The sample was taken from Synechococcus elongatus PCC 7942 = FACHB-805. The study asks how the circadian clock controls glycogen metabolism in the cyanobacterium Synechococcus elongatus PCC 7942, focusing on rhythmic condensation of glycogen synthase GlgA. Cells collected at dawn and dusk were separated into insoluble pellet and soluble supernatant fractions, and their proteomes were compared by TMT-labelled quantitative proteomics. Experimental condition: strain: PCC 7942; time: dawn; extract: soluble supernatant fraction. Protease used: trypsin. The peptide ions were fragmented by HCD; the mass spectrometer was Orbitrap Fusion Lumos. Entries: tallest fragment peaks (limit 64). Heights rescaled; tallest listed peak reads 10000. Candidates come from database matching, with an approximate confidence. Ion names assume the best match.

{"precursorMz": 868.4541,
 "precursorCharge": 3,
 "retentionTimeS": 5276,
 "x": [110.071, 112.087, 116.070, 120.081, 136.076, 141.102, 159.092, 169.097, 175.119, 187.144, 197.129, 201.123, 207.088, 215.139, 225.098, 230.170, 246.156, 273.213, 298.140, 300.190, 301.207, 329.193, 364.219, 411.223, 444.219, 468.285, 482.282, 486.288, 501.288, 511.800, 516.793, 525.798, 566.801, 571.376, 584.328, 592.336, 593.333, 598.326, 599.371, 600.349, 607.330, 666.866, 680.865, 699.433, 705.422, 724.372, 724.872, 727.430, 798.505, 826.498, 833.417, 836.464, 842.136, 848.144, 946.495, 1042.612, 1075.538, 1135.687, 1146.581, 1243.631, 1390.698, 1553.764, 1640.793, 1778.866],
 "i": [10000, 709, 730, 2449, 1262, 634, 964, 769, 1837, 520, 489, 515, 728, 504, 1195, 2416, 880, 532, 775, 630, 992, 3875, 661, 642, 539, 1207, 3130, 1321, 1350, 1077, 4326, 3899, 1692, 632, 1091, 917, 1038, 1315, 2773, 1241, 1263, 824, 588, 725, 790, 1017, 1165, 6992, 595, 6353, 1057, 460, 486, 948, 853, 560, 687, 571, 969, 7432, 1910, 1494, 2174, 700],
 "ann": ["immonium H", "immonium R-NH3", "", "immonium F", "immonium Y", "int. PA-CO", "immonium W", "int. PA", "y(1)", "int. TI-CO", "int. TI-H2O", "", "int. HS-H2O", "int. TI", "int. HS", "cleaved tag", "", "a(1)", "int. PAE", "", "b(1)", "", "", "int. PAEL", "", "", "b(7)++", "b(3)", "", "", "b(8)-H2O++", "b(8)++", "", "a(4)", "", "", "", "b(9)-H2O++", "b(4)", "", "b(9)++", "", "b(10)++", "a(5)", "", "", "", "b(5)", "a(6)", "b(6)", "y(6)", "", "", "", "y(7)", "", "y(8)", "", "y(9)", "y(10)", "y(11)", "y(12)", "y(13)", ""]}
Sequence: [TMT6plex]-AQGLQVHSYFPAELWEETIR
Confidence: almost certain, 99%
Mods: a TMT 6/10/11-plex tag on the N-terminus | Mass error: +0.8 ppm | Intensity explained: 76% | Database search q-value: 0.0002 | Source protein: Ribosomal protein L11 methyltransferase (prmA, Q31N39) | Order taken from the database: Q2-G3, W15-I19